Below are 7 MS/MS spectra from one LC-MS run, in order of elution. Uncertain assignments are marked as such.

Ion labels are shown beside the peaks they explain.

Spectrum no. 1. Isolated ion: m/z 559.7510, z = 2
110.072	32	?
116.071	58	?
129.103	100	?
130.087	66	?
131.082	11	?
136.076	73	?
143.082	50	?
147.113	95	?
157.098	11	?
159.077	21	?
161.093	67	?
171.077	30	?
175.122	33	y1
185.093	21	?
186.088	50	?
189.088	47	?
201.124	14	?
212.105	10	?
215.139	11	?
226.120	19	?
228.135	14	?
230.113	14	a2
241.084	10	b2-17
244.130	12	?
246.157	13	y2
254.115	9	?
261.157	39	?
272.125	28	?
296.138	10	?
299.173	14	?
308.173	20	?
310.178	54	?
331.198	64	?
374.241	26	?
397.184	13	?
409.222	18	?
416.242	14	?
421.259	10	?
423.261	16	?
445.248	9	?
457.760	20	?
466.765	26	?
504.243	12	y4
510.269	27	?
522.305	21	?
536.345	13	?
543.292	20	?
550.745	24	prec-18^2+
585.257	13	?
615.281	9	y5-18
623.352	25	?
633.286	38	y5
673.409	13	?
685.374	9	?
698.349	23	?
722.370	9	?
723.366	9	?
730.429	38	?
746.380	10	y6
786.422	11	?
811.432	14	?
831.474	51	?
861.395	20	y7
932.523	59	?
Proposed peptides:
#1 QEDIEEEAR, 90%
Formula: C44H71N13O21
Backbone bonds with an ion: 6 of 8
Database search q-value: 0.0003

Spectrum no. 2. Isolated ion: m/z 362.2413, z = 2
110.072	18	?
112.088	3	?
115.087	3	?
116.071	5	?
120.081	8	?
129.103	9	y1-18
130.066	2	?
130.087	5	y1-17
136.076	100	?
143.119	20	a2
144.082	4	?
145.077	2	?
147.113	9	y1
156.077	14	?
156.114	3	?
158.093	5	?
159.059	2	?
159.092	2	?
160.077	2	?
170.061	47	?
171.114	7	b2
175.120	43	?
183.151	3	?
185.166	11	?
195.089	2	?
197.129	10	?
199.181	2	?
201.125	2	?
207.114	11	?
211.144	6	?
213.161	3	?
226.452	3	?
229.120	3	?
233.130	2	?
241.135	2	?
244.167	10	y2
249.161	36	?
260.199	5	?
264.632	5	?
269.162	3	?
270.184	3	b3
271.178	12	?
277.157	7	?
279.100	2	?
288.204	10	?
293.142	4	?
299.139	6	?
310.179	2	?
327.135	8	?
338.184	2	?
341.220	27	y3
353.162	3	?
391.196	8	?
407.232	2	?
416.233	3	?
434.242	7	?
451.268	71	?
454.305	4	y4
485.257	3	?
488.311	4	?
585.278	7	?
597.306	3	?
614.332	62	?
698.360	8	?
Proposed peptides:
#1 GLVLPPK, 90%
Formula: C35H62N8O8
Backbone bonds with an ion: 5 of 6
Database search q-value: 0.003

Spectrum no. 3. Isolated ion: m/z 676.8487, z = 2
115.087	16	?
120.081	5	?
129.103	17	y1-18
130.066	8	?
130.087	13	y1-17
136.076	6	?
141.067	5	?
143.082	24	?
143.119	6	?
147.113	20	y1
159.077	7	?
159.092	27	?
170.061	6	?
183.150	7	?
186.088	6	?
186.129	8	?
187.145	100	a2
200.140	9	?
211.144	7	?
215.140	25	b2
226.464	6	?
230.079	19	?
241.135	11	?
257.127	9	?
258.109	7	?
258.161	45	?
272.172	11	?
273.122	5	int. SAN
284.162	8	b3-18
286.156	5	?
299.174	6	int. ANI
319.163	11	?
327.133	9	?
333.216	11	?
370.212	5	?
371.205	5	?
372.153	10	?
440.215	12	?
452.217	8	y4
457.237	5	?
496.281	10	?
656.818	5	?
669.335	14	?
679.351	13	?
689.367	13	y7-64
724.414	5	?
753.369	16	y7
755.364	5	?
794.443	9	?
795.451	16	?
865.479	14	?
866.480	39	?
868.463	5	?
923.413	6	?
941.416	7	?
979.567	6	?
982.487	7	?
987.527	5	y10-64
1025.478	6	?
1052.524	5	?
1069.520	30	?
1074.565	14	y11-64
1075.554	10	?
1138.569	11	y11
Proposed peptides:
#1 TISANIGMLGTM[+15.9949]K, 80%
#2 TISANIGM[+15.9949]LGTMK, 10%
Looks chimeric with: AADNIAANLYSVK (2+, m/z 675.36): b2 143.082 | b3 258.109 | y3 333.216 | b4 372.153 | y4 496.281 | y7 794.443 | y8 865.479

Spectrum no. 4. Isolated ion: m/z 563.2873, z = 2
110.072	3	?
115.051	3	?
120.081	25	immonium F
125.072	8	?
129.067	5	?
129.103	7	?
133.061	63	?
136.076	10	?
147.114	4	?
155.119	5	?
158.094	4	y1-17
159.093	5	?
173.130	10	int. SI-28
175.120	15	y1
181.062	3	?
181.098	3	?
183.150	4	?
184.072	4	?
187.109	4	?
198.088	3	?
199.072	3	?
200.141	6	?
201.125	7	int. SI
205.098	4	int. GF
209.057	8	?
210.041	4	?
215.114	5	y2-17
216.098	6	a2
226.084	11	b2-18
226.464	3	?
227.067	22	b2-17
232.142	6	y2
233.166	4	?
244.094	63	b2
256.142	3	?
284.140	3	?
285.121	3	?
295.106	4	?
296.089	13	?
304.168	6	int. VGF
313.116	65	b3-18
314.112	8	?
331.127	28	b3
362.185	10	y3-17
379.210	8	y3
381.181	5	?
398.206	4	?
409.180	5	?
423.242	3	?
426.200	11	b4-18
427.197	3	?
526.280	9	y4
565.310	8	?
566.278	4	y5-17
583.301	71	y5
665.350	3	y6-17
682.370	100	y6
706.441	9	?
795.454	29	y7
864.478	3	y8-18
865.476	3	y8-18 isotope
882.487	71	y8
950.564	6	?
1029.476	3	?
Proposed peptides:
#1 DQSIVGFFGR, 99%
Formula: C51H76N14O15
Backbone bonds with an ion: 8 of 9
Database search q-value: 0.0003

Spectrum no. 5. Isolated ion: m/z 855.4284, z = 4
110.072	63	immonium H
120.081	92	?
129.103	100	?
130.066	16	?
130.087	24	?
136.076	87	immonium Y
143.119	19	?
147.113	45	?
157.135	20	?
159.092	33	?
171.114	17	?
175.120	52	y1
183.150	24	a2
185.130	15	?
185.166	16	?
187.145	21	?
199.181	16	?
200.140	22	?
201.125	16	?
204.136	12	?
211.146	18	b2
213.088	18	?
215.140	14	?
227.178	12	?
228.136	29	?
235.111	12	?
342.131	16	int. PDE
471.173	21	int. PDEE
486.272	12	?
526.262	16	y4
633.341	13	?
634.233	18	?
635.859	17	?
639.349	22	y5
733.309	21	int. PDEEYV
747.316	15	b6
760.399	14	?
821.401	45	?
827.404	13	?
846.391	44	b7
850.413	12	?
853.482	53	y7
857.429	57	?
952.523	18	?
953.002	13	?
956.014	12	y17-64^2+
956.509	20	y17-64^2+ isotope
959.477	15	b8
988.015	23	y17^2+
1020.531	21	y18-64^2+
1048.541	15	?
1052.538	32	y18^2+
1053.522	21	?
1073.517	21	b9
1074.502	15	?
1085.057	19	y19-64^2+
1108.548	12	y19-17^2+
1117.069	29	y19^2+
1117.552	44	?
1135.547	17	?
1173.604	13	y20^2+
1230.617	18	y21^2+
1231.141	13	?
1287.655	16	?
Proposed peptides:
#1 IPDEEYVLNLEEAEM[+15.9949]VRPGEHVTILTYSR, 90%
Formula: C150H236N38O51S
Backbone bonds with an ion: 12 of 28
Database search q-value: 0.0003

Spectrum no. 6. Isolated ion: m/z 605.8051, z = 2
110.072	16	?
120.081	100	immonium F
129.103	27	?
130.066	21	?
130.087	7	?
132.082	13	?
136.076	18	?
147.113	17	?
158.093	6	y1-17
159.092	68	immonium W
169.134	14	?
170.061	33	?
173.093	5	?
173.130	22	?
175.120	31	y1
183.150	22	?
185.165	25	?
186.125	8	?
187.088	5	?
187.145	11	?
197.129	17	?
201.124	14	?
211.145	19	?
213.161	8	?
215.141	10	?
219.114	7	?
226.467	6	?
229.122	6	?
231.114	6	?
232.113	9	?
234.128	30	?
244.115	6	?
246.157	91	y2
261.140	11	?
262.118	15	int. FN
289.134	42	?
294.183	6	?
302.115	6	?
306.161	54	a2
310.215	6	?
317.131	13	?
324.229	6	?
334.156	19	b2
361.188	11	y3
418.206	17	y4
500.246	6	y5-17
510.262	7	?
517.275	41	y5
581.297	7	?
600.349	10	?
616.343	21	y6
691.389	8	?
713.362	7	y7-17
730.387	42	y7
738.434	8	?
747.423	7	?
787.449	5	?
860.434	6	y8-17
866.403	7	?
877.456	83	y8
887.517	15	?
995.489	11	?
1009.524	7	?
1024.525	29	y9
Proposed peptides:
#1 WFFNVVGDAR, 99%
Formula: C58H79N15O14
Backbone bonds with an ion: 9 of 9
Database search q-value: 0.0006

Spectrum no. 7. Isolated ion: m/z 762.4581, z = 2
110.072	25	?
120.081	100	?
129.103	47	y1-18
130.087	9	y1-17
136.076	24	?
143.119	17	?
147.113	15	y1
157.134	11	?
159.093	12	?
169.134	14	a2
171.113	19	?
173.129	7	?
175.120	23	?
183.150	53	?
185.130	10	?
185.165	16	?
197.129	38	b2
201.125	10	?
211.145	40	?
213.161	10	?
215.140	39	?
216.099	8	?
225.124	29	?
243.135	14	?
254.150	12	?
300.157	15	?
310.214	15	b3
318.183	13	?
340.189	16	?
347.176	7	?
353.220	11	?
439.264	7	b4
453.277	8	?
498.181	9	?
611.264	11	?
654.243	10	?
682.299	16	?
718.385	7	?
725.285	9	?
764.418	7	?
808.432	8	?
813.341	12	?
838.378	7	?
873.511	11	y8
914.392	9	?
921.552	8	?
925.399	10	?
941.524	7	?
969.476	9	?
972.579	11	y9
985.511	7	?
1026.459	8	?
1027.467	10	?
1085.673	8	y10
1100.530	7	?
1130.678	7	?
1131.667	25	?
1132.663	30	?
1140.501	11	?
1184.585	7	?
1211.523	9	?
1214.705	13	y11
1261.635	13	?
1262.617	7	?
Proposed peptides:
#1 VPIELVNLVETAVK, 90%
Formula: C70H122N16O21
Backbone bonds with an ion: 6 of 13
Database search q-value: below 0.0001

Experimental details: Digestion enzyme: trypsin. The method of fragmentation was HCD.